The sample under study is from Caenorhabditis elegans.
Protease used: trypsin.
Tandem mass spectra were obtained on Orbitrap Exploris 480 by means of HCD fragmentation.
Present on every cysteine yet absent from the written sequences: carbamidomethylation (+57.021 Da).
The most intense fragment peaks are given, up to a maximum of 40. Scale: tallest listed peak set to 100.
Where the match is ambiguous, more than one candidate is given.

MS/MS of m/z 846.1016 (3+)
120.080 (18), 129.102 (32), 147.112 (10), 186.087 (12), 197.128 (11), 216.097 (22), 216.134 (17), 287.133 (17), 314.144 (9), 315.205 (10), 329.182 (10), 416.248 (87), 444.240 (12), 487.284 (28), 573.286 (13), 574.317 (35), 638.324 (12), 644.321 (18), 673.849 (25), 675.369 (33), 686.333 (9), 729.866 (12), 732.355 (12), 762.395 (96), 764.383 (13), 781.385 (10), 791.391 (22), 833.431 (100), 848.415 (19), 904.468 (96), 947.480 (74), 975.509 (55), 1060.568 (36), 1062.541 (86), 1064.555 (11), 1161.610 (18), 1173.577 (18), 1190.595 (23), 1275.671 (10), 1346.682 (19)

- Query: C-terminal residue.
  Lysine, i.e. K.

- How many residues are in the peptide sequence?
  A total of 26 residues.

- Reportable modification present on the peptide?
  Modifications to report: none.

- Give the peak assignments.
  147.112: y1, 416.248: y4, 487.284: y5, 574.317: y6, 675.369: y7, 762.395: y8, 833.431: y9, 904.468: y10, 975.509: y11, 1062.541: y12, 1190.595: y13, 216.134: b2, 315.205: b3, 444.240: b4, 573.286: b5, 644.321: b6, 791.391: b7, 848.415: b8, 947.480: b9, 1060.568: b10, 1161.610: b11, 1275.671: b12, 638.324: b12++, 1346.682: b13, 673.849: b13++, 781.385: b15++, 129.102: y1-H2O, 329.182: y7-H2O++, 1173.577: y13-NH3, 729.866: y16-H2O++, 186.087: int NA, 216.097: int TN, 287.133: int TNA, 314.144: int NAQ, 120.080: imm. F

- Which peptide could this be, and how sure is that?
    SKVEEAFGVLTNAQSAAASTSAPTAK [99%]